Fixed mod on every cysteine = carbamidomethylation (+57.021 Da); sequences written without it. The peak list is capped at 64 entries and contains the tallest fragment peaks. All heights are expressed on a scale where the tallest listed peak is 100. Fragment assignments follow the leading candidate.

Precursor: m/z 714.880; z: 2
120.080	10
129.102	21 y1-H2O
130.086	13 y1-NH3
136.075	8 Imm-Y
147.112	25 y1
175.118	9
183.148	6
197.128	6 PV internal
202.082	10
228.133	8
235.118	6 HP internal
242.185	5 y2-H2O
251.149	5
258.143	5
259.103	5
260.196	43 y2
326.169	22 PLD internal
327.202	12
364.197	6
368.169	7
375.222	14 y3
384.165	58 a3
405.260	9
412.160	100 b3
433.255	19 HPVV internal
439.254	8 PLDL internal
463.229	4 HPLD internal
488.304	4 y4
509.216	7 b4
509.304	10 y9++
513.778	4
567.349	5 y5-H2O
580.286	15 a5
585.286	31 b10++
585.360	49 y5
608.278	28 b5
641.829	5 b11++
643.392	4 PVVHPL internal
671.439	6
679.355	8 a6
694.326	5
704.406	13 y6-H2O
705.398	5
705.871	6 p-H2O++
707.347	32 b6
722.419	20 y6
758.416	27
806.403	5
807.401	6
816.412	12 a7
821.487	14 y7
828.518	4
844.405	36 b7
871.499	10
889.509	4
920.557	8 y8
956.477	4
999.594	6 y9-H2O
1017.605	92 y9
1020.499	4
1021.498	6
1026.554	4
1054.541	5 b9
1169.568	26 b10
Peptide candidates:
- [-17.0265]-QYHPVVHPLDLK [99%]
Mods: cyclisation to pyroglutamate on the N-terminus
Chemical formula: C68H101N17O17
Monoisotopic mass: 1427.7561 Da
Matched intensity: 81%
Cleavages seen: 9 of 11
From protein: Kinetochore-associated protein NSL1 homolog (NSL1, Q96IY1)
Precursor neutral mass: 1427.745 Da

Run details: Species: Homo sapiens. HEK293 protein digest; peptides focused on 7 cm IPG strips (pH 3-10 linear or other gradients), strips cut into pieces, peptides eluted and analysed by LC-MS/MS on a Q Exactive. The sample was digested using trypsin. Fragmentation = HCD.